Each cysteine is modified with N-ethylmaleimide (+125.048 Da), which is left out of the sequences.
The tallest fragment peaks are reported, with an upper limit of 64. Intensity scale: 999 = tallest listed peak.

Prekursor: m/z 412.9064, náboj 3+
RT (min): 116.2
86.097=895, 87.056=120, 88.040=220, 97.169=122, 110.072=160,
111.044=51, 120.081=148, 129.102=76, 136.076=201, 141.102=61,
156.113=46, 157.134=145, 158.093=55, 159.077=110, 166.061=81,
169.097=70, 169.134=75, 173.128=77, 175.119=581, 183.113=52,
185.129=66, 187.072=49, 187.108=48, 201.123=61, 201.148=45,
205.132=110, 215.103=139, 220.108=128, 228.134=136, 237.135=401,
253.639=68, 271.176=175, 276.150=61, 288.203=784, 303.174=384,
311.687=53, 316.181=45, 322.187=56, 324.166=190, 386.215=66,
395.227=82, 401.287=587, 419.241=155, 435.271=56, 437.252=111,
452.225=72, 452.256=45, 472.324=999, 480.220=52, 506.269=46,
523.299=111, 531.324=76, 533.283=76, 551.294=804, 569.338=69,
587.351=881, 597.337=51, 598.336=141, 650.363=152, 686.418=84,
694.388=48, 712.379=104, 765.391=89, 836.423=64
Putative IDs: {"VHSLNVDAIIR": 0.99}
Formula: C54H93N17O16 | Error: -1.0 ppm | Explained intensity: 78% | Cleavages seen: 9 of 10 | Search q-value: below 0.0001 | From protein: Pre-mRNA-splicing factor syf1 homolog (fand, A1Z9G2) | Taxon: Drosophila melanogaster | Order taken from the database: V1-H2
Annotated peaks: immonium L/I 86.097, immonium N 87.056, immonium D 88.040, immonium H 110.072, AI-CO internal 157.134, y1-NH3 158.093, DA-CO internal 159.077, SL-CO internal 173.128, y1 175.119, SL-H2O internal 183.113, AI internal 185.129, DA internal 187.072, VD-CO internal 187.108, SL internal 201.123, y3 2+ 201.148, VD internal 215.103, LN internal 228.134, b2 237.135, y2-NH3 271.176, b5 2+ 276.150, y2 288.203, b3 324.166, y3 401.287, b4-H2O 419.241, b4 437.252, HSLN internal 452.225, y4 472.324, a5 523.299, b5-H2O 533.283, b5 551.294, y5-H2O 569.338, y5 587.351, b6 650.363, y6 686.418, b7 765.391, b8 836.423

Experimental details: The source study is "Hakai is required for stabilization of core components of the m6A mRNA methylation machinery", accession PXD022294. The sample originates from Drosophila melanogaster. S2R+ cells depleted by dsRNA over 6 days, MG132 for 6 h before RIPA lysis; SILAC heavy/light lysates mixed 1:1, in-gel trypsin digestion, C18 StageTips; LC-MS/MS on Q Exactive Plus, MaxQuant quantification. Conditions of this sample: strain: S2R+; material: cells; genotype: control knockdown (lacZ dsRNA). Protease: trypsin. Run on Q Exactive Plus, fragmented with HCD.